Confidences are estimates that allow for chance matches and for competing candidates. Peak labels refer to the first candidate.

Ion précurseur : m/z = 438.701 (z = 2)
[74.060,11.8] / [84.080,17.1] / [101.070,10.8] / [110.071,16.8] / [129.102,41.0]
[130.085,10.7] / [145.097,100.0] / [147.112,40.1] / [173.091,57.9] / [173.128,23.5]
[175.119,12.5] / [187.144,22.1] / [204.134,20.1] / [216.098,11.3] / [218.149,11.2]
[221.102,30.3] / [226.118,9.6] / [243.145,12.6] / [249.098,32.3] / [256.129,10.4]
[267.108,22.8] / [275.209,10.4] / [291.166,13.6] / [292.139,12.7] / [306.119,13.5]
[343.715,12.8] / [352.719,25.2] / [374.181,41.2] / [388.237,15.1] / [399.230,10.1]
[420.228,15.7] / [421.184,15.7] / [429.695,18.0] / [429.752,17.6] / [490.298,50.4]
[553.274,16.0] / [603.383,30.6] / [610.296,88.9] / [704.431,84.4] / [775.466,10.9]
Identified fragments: imm. Q (101.070), imm. H (110.071), y_1 (175.119), b_2-H2O (249.098), b_2 (267.108), b_3-H2O (306.119), y_6++ (374.181), prec-H2O++ (429.695), y_4 (553.274), y_5 (610.296)
ID: EHGYQSR (firm, 98%)
Modified residues: none
Formula: C36H53N13O13
Intensity explained: 27%
Cleavages seen: 4 of 6
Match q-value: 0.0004
Order taken from the database: Y4-S6
Likely co-fragmented peptide: TATITNKK/2 at m/z 438.76, with y_1 (147.112), b_2 (173.091), y_2 (275.209), y_4 (490.298), y_5 (603.383), y_6 (704.431), y_7 (775.466)

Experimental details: Recorded for this sample: organism: Saccharomyces cerevisiae. Enzymatic digestion was performed using trypsin. Note that fragmentation was by HCD.